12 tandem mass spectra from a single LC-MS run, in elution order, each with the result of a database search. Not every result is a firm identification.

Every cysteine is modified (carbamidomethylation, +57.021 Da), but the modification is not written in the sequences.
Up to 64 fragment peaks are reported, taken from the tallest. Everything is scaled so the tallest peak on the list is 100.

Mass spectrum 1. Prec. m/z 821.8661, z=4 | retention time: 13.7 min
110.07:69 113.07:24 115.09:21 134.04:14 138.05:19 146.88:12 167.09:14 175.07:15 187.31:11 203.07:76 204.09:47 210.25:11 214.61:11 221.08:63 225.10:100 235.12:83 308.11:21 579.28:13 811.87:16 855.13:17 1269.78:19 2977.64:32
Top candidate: not identified

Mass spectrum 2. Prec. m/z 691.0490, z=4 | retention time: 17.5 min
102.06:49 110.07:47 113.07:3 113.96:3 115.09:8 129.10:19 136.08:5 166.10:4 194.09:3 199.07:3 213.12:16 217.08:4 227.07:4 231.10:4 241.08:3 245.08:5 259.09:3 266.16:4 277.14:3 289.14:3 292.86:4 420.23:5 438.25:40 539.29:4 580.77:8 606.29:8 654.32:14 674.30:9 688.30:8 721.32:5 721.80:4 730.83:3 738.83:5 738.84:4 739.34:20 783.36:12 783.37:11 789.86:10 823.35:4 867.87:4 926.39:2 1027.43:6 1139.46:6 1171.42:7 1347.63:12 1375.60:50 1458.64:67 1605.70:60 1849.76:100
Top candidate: RGHRHQEEESETEEDEEDTPGHK - 0.90
Intensity explained: 76%
Species: Homo sapiens
Residues the ladder does not order: R1-E11, P20-K23
Peak identities: [(102.06, "immonium E"), (110.07, "immonium H"), (129.10, "y1-H2O+"), (199.07, "int. ES-H2O"), (217.08, "int. ES"), (227.07, "int. ED-H2O"), (231.10, "int. ET"), (241.08, "int. EE-H2O"), (245.08, "int. ED"), (259.09, "int. EE"), (266.16, "y2-H2O+"), (438.25, "y4+"), (539.29, "y5+"), (654.32, "y6+"), (688.30, "b11++"), (738.84, "b12++"), (783.37, "y7+"), (867.87, "b14++"), (1027.43, "y9+"), (1139.46, "y10-NH3+"), (1375.60, "b11+"), (1458.64, "b12-H2O+"), (1605.70, "b13+"), (1849.76, "b15+")]

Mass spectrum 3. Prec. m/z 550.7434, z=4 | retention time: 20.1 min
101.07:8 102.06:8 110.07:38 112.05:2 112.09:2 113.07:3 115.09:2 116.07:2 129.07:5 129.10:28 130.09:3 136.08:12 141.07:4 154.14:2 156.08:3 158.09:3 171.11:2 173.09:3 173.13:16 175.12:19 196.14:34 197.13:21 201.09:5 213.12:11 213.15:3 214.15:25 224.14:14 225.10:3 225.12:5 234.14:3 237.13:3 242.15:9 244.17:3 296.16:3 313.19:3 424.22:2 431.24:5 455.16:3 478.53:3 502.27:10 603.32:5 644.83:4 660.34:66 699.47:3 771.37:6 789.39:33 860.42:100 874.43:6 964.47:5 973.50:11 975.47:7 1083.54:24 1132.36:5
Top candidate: not identified
Seems to contain ions of: QLAEGTAQQR, 2+, precursor 551.29. Ions: y1+ 175.12, b2+ 242.15, b3+ 313.19, y3+ 431.24, y4+ 502.27, y5+ 603.32, y6+ 660.34, y8+ 860.42, y9+ 973.50

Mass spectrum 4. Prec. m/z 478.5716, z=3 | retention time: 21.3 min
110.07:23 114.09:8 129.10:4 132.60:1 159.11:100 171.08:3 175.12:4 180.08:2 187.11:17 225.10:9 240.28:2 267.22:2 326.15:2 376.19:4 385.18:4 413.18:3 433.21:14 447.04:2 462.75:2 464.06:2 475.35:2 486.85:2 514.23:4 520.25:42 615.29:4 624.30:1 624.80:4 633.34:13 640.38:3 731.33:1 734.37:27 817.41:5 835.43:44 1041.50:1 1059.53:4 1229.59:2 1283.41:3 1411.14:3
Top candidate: IIDCIELDNNSK - 0.60
Peak identities: [(129.10, "y1-H2O+")]

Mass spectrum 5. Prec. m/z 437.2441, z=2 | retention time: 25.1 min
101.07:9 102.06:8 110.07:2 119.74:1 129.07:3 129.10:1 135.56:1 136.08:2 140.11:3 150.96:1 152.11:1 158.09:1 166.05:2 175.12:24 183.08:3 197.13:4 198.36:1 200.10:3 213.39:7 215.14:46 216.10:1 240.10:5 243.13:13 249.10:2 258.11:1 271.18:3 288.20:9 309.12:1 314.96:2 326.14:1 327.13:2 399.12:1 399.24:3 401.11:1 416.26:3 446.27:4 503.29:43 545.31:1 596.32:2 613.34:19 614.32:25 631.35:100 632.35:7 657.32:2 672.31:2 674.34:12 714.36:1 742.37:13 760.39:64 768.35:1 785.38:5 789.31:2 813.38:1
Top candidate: LEQSQLR - 0.99
Intensity explained: 79%
Residues the ladder does not order: none
Peak identities: [(101.07, "immonium Q"), (102.06, "immonium E"), (158.09, "y1-NH3+"), (175.12, "y1+"), (215.14, "a2+"), (216.10, "int. QS"), (240.10, "int. EQ-H2O"), (243.13, "b2+"), (258.11, "int. EQ"), (271.18, "y2-NH3+"), (288.20, "y2+"), (399.24, "y3-NH3+"), (416.26, "y3+"), (503.29, "y4+"), (613.34, "y5-H2O+"), (614.32, "y5-NH3+"), (631.35, "y5+"), (760.39, "y6+")]

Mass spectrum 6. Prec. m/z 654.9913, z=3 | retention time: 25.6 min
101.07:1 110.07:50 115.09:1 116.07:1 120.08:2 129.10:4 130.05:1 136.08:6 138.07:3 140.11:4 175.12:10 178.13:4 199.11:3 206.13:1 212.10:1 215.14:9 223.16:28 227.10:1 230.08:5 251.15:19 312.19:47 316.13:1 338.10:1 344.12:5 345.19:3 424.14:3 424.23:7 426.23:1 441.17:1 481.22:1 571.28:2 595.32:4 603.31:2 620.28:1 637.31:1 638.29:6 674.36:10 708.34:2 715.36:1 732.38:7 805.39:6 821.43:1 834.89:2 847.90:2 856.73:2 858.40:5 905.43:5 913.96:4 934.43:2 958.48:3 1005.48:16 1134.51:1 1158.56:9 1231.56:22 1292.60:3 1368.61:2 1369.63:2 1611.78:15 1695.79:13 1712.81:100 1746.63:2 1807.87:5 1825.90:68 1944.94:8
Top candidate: HLTSRHPEAEMAQNSVR - 0.99
Intensity explained: 74%
Residues the ladder does not order: S4-R5, Q13-V16
Peak identities: [(101.07, "immonium Q"), (110.07, "immonium H"), (175.12, "y1+"), (199.11, "int. PE-CO"), (215.14, "int. LT"), (223.16, "a2+"), (227.10, "int. PE"), (251.15, "b2+"), (345.19, "int. TSR"), (571.28, "b10-NH3++"), (595.32, "b5+"), (603.31, "y5+"), (674.36, "y6+"), (715.36, "b6-NH3+"), (732.38, "b6+"), (805.39, "y7+"), (847.90, "y15-H2O++"), (934.43, "y8+"), (958.48, "b8+"), (1005.48, "y9+"), (1134.51, "y10+"), (1158.56, "b10+"), (1231.56, "y11+"), (1368.61, "y12+"), (1369.63, "y12+ isotope"), (1611.78, "y14+"), (1695.79, "y15-NH3+"), (1712.81, "y15+"), (1807.87, "y16-H2O+"), (1825.90, "y16+")]

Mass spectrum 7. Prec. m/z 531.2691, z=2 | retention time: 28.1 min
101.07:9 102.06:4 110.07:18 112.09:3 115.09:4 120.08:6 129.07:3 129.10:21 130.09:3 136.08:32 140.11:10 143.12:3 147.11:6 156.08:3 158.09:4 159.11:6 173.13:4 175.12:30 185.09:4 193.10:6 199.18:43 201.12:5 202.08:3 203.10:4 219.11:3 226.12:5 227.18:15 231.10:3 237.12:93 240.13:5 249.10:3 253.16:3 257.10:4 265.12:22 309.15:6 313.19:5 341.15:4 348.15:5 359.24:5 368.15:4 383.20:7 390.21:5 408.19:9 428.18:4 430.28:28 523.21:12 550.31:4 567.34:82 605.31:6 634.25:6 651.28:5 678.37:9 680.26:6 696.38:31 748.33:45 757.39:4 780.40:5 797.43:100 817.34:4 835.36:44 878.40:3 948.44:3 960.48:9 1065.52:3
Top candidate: LISPQDCTK - 0.99
Intensity explained: 27%
Residues the ladder does not order: C7-T8
Peak identities: [(101.07, "immonium Q"), (129.10, "y1-H2O+"), (130.09, "y1-NH3+"), (147.11, "y1+"), (199.18, "a2+"), (227.18, "b2+"), (341.15, "int. PQD"), (408.19, "y3+"), (428.18, "int. SPQD"), (523.21, "y4+"), (634.25, "y5-NH3+"), (651.28, "y5+"), (748.33, "y6+"), (835.36, "y7+"), (948.44, "y8+")]

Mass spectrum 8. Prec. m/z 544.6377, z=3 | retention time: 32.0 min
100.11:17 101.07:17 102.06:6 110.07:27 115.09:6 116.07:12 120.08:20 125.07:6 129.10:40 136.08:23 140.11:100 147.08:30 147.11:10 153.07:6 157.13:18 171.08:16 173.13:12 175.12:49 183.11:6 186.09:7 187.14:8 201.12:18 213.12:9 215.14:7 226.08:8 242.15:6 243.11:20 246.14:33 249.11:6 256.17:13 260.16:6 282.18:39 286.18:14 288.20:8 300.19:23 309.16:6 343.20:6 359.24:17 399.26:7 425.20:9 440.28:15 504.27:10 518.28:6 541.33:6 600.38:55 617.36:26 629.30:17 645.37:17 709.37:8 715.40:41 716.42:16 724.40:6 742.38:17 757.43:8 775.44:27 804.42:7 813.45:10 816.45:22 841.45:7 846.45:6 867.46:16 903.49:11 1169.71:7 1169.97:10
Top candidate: none found

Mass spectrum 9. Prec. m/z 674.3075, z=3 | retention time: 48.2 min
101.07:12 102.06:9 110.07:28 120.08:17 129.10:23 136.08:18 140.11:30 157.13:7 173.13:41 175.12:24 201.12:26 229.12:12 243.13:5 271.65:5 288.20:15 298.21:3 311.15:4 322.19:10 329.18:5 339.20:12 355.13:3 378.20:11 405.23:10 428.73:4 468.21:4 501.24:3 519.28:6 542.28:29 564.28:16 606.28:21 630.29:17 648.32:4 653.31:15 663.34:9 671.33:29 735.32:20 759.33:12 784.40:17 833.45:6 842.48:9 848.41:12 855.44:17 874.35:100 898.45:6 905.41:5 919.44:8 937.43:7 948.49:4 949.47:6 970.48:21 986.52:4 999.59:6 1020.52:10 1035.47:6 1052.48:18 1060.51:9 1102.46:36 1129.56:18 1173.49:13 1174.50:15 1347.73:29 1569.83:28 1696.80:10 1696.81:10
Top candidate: AREGSEEDLDALEHM(+15.99)FR - 0.98
Intensity explained: 45%
Residues the ladder does not order: A1-S5, L9-D10, H14-M15
Peak identities: [(102.06, "immonium E"), (110.07, "immonium H"), (120.08, "immonium F"), (175.12, "y1+"), (322.19, "y2+"), (405.23, "y3-CH4SO+"), (501.24, "b5+"), (542.28, "y4-CH4SO+"), (606.28, "y4+"), (630.29, "b6+"), (671.33, "y5-CH4SO+"), (735.32, "y5+"), (759.33, "b7+"), (848.41, "y6+"), (855.44, "y7-CH4SO+"), (874.35, "b8+"), (919.44, "y7+"), (970.48, "y8-CH4SO+"), (1102.46, "b10+")]

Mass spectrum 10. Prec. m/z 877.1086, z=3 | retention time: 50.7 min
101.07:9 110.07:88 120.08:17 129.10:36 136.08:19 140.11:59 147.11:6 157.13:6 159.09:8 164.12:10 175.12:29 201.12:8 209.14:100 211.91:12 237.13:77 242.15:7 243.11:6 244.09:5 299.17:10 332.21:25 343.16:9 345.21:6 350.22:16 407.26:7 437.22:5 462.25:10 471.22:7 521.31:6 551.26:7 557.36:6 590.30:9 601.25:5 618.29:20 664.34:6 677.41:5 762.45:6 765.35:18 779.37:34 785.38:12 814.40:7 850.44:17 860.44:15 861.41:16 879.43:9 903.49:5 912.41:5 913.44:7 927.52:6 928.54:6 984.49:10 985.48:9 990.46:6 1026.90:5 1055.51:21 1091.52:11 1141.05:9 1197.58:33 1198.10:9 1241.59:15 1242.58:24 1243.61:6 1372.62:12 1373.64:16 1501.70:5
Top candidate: HVIVTTGVGQHQMWAAQHWTWR - 0.90
Intensity explained: 46%
Species: Saccharomyces cerevisiae
Residues the ladder does not order: H1-V2, V4-Q12, H18-W19, T20-W21
Peak identities: [(101.07, "immonium Q"), (110.07, "immonium H"), (159.09, "immonium W"), (175.12, "y1+"), (201.12, "int. VT"), (209.14, "a2+"), (237.13, "b2+"), (332.21, "b3-H2O+"), (350.22, "b3+"), (462.25, "y3+"), (785.38, "y5+"), (814.40, "b15-H2O++"), (850.44, "b16-NH3++"), (913.44, "y6+"), (984.49, "y7+"), (1055.51, "y8+"), (1241.59, "y9+"), (1372.62, "y10+")]

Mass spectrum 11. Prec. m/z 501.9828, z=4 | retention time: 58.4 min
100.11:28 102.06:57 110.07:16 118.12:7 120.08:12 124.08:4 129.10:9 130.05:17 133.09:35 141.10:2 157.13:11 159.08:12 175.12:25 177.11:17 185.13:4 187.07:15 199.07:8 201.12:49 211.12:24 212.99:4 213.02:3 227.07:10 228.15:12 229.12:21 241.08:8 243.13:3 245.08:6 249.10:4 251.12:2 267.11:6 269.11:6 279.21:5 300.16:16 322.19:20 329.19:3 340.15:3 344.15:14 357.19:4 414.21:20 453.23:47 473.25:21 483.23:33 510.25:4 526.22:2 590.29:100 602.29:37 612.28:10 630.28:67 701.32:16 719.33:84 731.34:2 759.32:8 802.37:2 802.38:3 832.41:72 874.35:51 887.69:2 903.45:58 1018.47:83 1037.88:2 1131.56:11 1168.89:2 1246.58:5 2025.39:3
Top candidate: AREGSEEDLDALEHMFR - 0.99
Intensity explained: 85%
Residues the ladder does not order: A1-R2
Peak identities: [(102.06, "immonium E"), (110.07, "immonium H"), (120.08, "immonium F"), (157.13, "int. AL-CO"), (159.08, "int. EG-CO"), (175.12, "y1+"), (185.13, "int. AL"), (187.07, "int. EG"), (201.12, "int. DL-CO"), (211.12, "b2-NH3+"), (227.07, "int. ED-H2O"), (228.15, "b2+"), (229.12, "int. DL"), (243.13, "int. LE"), (245.08, "int. ED"), (249.10, "int. EH-H2O"), (251.12, "b5++"), (267.11, "int. EH"), (269.11, "int. HM"), (300.16, "int. LDA"), (322.19, "y2+"), (329.19, "a3+"), (344.15, "int. DLD"), (357.19, "b3+"), (414.21, "b4+"), (453.23, "y3+"), (483.23, "b5-H2O+"), (590.29, "y4+"), (602.29, "a6+"), (612.28, "b6-H2O+"), (630.28, "b6+"), (701.32, "y5-H2O+"), (719.33, "y5+"), (731.34, "a7+"), (759.32, "b7+"), (832.41, "y6+"), (874.35, "b8+"), (903.45, "y7+"), (1018.47, "y8+"), (1131.56, "y9+"), (1246.58, "y10+")]

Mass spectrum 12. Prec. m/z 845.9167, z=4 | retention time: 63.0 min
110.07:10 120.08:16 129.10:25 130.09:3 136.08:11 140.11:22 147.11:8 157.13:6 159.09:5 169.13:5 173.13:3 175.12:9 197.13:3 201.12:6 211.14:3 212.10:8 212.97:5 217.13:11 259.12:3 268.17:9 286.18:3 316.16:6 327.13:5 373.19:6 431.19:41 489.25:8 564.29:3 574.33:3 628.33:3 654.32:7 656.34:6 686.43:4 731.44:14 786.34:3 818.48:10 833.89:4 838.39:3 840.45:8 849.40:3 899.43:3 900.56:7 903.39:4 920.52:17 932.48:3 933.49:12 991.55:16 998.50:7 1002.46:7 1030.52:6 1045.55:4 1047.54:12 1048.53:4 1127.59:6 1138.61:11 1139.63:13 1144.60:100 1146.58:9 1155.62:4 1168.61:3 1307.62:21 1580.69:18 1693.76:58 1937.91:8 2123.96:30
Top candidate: LKEQECDVKDYGDLPFADIPNDSPFQIVK - 0.90
Intensity explained: 61%
Residues the ladder does not order: L1-E5, C6-D7, K9-D13, P15-F16, A17-D18, P24-V28
Peak identities: [(120.08, "immonium F"), (129.10, "y1-H2O+"), (130.09, "y1-NH3+"), (136.08, "immonium Y"), (147.11, "y1+"), (211.14, "int. LP"), (212.10, "int. PN"), (316.16, "int. PFA"), (327.13, "int. PND"), (373.19, "int. PFQ"), (431.19, "int. PFAD"), (564.29, "y10-NH3++"), (628.33, "b5+"), (731.44, "y6+"), (818.48, "y7+"), (838.39, "b14-H2O++"), (903.39, "b7+"), (933.49, "y8+"), (1002.46, "b8+"), (1030.52, "y9-NH3+"), (1047.54, "y9+"), (1144.60, "y10+"), (1580.69, "b13+"), (1693.76, "b14+"), (1937.91, "b16+"), (2123.96, "b18+")]

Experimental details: Enzymatic digestion was performed using trypsin. Tandem mass spectra were obtained on Q Exactive HF.